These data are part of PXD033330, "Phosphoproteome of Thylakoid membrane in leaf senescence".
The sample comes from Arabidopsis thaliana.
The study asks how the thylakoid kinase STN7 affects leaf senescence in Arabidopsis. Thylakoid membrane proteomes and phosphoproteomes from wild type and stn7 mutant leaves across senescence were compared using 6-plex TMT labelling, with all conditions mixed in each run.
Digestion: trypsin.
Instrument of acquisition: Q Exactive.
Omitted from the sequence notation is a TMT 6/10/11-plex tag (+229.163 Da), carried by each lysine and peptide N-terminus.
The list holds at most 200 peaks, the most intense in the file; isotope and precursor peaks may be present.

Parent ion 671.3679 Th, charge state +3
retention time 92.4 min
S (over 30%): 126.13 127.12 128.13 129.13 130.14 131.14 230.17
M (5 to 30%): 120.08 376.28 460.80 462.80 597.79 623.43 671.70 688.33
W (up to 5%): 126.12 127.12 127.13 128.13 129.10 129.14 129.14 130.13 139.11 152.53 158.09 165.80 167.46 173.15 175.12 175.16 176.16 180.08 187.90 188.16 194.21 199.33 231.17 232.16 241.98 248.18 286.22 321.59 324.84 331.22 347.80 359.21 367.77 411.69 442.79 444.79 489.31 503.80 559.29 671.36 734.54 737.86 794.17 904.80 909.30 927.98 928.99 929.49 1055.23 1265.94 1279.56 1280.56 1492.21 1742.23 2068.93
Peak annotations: 126.13 reporter ion, 128.13 reporter ion, 230.17 whole tag, 129.13 reporter ion, 131.14 reporter ion, 127.12 reporter ion, 130.14 reporter ion, 376.28 y1, 120.08 F immonium, 688.33 b4, 127.13 reporter ion, 130.13 reporter ion, 129.14 reporter ion, 231.17 whole tag isotope, 1279.56 b9, 126.12 reporter ion, 559.29 b3, 359.21 b1, 489.31 y4++, 1280.56 b9 isotope, 671.36 precursor+++, 331.22 a1, 128.13 reporter ion, 129.14 reporter ion
Likeliest peptide: EAEEFAEEDKK [high, 99%]
PTMs: only the fixed ones
Monoisotopic mass: 2011.0718 Da
Intensity explained: 77%
Cleavages seen: 6 of 10
Observed mass: 2011.082 Da
Order not shown by the fragments: A2-E3, F5-E7, E8-D9